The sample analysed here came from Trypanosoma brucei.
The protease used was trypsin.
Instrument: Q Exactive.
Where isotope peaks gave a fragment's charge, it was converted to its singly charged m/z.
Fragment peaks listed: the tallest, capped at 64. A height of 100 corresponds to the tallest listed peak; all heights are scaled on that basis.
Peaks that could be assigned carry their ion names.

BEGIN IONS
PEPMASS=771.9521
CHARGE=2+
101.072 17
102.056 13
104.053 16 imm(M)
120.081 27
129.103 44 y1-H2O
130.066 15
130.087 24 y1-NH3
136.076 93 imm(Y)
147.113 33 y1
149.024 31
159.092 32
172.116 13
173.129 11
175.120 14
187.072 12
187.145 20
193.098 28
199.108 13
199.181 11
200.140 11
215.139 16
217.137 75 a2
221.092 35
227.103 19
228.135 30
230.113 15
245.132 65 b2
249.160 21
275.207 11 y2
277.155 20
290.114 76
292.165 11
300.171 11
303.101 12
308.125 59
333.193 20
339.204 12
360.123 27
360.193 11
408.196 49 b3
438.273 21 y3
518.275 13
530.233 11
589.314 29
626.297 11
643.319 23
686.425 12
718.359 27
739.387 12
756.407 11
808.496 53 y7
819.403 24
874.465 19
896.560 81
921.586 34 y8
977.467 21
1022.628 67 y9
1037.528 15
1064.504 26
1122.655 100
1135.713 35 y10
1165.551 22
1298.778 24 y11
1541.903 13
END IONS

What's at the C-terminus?
Lysine, symbol K.

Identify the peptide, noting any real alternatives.
MLYLTLGSLIYKK (prob. 99%)